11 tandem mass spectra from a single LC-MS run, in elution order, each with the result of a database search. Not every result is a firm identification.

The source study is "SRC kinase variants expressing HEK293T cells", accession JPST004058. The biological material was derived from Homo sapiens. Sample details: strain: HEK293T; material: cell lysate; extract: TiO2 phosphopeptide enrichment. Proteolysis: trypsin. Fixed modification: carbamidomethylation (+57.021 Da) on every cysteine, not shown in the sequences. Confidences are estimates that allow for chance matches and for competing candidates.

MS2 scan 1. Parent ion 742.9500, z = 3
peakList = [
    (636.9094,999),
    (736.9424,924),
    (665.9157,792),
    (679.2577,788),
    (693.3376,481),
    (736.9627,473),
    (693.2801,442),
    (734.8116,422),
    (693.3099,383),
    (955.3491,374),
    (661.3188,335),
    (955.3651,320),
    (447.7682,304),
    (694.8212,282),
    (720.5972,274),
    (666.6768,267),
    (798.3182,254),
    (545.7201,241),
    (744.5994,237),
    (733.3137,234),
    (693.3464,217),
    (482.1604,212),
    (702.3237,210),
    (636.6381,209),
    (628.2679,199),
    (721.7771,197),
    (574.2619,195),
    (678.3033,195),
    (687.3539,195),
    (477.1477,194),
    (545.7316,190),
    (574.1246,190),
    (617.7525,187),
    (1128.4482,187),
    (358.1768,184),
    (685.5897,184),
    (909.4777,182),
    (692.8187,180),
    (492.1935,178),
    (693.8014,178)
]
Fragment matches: none made
Top hit: no peptide assigned

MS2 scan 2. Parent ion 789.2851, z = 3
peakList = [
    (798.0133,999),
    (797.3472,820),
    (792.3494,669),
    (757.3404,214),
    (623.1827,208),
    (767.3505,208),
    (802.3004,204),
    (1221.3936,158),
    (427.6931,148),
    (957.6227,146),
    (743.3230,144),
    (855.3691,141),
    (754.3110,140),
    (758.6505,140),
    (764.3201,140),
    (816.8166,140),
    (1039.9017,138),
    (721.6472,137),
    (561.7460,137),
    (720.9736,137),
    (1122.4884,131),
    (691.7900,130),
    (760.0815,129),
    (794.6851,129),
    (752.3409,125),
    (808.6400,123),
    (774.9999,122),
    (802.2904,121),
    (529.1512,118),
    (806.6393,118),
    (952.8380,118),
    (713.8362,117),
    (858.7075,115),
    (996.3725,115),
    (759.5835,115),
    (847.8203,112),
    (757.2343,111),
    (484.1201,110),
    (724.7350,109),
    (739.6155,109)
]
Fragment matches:
ion	m/z
y9	767.3505
y10^2	427.6931
y14	1122.4884
y14^2	561.7460
y19-H2O^2	816.8166
Top hit: NM[Oxidation]GGPY[Phospho]GGGNY[Phospho]GPGGSGGSGGYGGR
P(correct): 50%
Competing matches: none of these (prob. 50%)

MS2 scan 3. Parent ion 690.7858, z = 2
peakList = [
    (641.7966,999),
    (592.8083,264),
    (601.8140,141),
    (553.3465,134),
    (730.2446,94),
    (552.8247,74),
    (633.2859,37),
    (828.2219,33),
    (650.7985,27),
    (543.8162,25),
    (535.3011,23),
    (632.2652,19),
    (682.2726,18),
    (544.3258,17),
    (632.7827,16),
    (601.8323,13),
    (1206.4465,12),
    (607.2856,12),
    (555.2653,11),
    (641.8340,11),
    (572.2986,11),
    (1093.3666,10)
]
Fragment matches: none made
Top hit: unassigned

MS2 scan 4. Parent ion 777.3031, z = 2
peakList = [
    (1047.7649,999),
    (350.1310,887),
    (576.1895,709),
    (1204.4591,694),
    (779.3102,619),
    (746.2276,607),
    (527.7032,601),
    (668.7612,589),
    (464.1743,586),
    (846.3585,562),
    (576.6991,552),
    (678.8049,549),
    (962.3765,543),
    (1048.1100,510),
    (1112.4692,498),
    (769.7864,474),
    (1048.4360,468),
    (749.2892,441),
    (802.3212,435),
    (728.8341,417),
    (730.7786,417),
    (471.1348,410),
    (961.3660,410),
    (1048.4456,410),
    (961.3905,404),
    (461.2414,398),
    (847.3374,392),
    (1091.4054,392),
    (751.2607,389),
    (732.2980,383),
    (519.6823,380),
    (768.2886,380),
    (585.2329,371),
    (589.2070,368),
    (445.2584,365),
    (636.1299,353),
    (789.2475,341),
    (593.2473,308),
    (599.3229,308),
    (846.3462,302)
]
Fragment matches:
ion	m/z
y5	732.2980
y6	846.3462
y7	961.3660
y9	1204.4591
b3	350.1310
b4	464.1743
b5-NH3	576.1895
parent-H2O^2	768.2886
Top hit: GYENEDNY[Phospho]SNIR
P(correct): 90%
PTMs: phosphorylation on Y8; Monoisotopic mass: 1552.5831 Da; Residues whose order the peaks leave open: G1-E3, Y8-R12

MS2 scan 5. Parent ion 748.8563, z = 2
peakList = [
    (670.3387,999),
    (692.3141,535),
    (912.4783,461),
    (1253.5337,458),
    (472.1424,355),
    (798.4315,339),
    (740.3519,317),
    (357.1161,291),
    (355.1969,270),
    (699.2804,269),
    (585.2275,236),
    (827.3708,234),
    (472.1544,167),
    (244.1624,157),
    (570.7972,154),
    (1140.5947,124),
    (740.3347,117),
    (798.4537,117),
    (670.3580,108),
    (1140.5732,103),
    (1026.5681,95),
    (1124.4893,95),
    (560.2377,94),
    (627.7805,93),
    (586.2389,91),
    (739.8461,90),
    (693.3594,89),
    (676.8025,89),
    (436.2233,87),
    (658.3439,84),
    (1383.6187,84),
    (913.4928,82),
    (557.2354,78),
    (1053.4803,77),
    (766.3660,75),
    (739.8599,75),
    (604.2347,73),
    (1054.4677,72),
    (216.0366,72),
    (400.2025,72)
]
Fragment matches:
ion	m/z
y2	244.1624
y6	670.3387
y7	798.4315
y8	912.4783
y10	1140.5947
y10^2	570.7972
y11	1383.6187
y11^2	692.3141
b2	357.1161
b3	472.1424
b4	585.2275
b5	699.2804
b6	827.3708
b8	1053.4803
b9	1124.4893
b10	1253.5337
y3-H2O	355.1969
a4	557.2354
parent-H2O^2	739.8461
parent-NH3^2	740.3347
Top hit: IY[Phospho]DLNKPEAEPK
P(correct): 99%
PTMs: phosphorylation on Y2; Monoisotopic mass: 1495.6960 Da; Residues whose order the peaks leave open: P7-E8, P11-K12

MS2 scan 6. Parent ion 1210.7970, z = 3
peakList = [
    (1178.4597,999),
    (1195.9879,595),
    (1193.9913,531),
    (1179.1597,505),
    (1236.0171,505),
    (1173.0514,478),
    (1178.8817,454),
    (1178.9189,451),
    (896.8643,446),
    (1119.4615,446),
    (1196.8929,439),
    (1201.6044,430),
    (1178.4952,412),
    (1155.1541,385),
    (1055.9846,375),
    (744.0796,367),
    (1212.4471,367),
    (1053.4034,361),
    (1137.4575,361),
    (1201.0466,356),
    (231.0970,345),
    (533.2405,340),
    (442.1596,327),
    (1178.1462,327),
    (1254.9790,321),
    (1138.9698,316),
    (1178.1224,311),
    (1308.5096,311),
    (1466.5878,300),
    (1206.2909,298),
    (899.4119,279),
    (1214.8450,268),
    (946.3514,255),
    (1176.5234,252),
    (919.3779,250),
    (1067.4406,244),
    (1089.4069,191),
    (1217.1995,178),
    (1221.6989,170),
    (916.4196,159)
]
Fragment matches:
ion	m/z
y4	533.2405
y8	919.3779
y10	1176.5234
y21^2	1254.9790
b2	231.0970
b5-H2O	442.1596
parent-H3PO4^3	1178.1224
parent-H3PO4^3+i	1178.4597
Top hit: TEDGGEFEEGASENNAKES[Phospho]S[Phospho]PEKEAEEGCPEK
P(correct): 35%
Competing matches: TEDGGEFEEGAS[Phospho]ENNAKESS[Phospho]PEKEAEEGCPEK (prob. 15%); TEDGGEFEEGAS[Phospho]ENNAKES[Phospho]SPEKEAEEGCPEK (prob. 5%); none of these (prob. 45%)
Positional isomers that this scan does not fully resolve.

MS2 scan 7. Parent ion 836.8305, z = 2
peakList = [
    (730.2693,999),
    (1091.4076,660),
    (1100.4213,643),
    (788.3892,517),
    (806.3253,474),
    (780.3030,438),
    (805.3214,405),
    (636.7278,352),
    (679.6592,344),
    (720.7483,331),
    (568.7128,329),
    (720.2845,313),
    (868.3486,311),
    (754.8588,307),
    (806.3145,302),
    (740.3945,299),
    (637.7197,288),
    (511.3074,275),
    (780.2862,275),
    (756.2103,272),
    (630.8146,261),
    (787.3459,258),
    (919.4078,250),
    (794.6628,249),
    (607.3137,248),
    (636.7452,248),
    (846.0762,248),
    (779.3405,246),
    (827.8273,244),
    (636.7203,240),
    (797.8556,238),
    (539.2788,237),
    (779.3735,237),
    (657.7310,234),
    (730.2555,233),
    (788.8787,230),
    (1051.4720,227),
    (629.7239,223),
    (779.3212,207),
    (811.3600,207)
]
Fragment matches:
ion	m/z
y7	805.3214
y10^2	636.7278
y12^2	780.2862
b6	868.3486
y11-H2O^2	720.7483
parent-H2O^2	827.8273
Top hit: LTWHS[Phospho]YPSEDDDK
P(correct): 50%
Competing matches: LTWHSY[Phospho]PSEDDDK (prob. 35%)
Positional isomers that this scan does not fully resolve.

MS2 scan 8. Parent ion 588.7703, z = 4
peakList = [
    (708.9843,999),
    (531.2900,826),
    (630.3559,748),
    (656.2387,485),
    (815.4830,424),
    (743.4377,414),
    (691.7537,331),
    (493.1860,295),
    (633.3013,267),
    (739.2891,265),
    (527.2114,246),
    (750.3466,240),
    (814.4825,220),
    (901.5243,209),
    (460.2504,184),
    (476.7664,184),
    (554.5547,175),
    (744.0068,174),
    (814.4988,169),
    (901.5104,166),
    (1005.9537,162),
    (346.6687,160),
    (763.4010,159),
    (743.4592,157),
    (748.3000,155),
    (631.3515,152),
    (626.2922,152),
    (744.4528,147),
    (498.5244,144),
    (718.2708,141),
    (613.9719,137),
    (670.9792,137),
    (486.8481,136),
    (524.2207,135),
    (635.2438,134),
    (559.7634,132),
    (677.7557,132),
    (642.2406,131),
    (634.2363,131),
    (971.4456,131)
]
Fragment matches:
ion	m/z
y4	460.2504
y5	531.2900
y6	630.3559
y7	743.4377
y8	814.4825
y19^3	708.9843
Top hit: NIDDGTSDRPY[Phospho]SHALVAGIDR
P(correct): 65%
Competing matches: NIDDGTSDRPYS[Phospho]HALVAGIDR (prob. 10%); NIDDGTS[Phospho]DRPYSHALVAGIDR (prob. 10%); none of these (prob. 15%)
Positional isomers that this scan does not fully resolve.

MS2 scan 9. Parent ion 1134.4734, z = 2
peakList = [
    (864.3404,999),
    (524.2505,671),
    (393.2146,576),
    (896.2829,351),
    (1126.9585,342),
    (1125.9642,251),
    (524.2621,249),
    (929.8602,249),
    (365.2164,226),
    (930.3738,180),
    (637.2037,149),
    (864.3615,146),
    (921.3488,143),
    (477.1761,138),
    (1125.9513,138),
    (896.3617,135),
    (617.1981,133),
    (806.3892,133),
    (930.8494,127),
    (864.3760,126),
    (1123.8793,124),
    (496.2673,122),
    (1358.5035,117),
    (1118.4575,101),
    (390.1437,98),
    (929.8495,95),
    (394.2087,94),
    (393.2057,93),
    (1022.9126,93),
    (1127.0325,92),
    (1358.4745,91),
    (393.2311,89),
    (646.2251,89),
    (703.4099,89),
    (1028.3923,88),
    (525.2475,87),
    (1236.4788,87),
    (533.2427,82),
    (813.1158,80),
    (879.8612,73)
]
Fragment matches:
ion	m/z
y2	390.1437
y3	477.1761
y4	637.2037
y7	896.2829
y11	1358.5035
y15^2	864.3404
y16^2	929.8495
y16-NH3^2	921.3488
b4-NH3	393.2146
b5-NH3	524.2505
b8-NH3	806.3892
parent-NH3^2	1125.9642
Top hit: QPAIMPGQSYGLEDGSCSY[Phospho]K
P(correct): 90%
PTMs: phosphorylation on Y19; Monoisotopic mass: 2266.9276 Da; Residues whose order the peaks leave open: Q1-I4, P6-S9, Y10-E13, D14-S16, Y19-K20

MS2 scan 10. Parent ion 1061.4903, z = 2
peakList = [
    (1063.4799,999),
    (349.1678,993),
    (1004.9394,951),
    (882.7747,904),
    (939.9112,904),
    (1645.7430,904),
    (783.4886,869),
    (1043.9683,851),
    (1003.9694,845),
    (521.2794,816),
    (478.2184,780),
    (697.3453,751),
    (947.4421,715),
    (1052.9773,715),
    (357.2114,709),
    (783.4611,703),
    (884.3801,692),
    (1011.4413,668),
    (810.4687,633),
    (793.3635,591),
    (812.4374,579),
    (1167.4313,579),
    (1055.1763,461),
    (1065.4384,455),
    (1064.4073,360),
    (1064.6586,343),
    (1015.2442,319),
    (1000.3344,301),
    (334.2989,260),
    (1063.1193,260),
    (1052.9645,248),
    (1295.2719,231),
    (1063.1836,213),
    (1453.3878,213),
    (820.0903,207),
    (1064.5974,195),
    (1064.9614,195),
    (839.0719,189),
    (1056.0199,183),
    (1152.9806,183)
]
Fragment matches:
ion	m/z
y3	349.1678
y4	478.2184
y7	793.3635
y15^2	947.4421
y16^2	1003.9694
b3	357.2114
b6	697.3453
parent-NH3^2	1052.9773
Top hit: DLKPENLLY[Phospho]YSLDEDSK
P(correct): 65%
Competing matches: DLKPENLLYY[Phospho]SLDEDSK (prob. 20%)
Positional isomers that this scan does not fully resolve.

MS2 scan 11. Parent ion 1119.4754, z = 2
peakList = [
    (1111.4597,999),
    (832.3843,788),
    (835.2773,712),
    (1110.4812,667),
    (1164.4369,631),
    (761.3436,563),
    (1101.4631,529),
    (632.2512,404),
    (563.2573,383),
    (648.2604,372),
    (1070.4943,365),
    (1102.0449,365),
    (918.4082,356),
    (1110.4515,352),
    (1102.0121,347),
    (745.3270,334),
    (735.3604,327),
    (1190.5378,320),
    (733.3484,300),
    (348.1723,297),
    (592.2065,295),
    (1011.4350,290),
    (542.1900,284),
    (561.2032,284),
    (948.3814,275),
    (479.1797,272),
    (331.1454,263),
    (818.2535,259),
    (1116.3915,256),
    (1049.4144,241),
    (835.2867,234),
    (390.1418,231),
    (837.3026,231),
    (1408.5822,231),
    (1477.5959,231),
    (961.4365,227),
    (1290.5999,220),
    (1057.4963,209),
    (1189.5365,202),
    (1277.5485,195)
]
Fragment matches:
ion	m/z
y2	390.1418
y4	592.2065
y6	835.2867
y7	948.3814
y8	1049.4144
y9	1164.4369
y10	1277.5485
y12	1477.5959
b6	648.2604
b7	761.3436
b8	832.3843
b9	961.4365
b11	1189.5365
b12	1290.5999
y6-NH3	818.2535
y17-NH3^2	1011.4350
b10-NH3	1057.4963
a7	733.3484
parent-H3PO4^2	1070.4943
parent-H2O^2	1110.4812
Top hit: QAFDDAIAELDTLNEDSY[Phospho]K
P(correct): 98%
PTMs: phosphorylation on Y18; Monoisotopic mass: 2236.9413 Da; Residues whose order the peaks leave open: Q1-A6, N14-E15, D16-S17, Y18-K19